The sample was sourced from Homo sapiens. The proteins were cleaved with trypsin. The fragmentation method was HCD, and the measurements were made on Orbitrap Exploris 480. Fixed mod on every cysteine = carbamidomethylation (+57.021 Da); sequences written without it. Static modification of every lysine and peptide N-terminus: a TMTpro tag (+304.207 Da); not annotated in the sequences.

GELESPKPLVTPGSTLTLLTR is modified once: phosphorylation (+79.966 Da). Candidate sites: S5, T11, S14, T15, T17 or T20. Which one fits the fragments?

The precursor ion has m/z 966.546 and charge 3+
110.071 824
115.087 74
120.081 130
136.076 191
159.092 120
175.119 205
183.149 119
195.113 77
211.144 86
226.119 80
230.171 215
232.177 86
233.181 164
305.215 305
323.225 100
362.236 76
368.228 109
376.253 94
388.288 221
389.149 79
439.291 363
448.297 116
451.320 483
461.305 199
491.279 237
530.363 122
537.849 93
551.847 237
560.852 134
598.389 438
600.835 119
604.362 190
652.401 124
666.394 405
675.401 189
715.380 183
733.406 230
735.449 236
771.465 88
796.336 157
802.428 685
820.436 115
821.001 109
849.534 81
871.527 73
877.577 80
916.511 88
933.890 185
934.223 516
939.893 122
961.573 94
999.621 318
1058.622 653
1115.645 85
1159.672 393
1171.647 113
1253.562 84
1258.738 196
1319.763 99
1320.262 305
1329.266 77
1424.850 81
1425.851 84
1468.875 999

Supporting ion data: y16 2+ at 999.621, y11 at 1159.672 and y14 at 1468.875. Fit: S5, not T11. Judged by y10 at 1058.622, y11 at 1159.672 and y14 at 1468.875, the fit is to S5 and not to S14. y10 at 1058.622, y11 at 1159.672 and y14 at 1468.875 can be matched with the modification on S5, but not with it on T15. Site = S5; peptide = GELES[Phospho]PKPLVTPGSTLTLLTR.

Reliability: 99%
What each peak is:
y1 175.119
internal PL-CO 183.149
internal PL 211.144
cleaved tag 305.215
b1 362.236
b2 491.279
internal PK 530.363
b3 604.362
b7-H3PO4 2+ 666.394
b7 2+ 715.380
b4 733.406
b9-H3PO4 2+ 771.465
b5-H3PO4 802.428
b10-H3PO4 2+ 821.001
b11-H3PO4 2+ 871.527
prec-H3PO4 3+ 933.890
prec-H3PO4 3+ iso1 934.223
y9 961.573
y16 2+ 999.621
y10 1058.622
y11 1159.672
y12 1258.738
y14 1468.875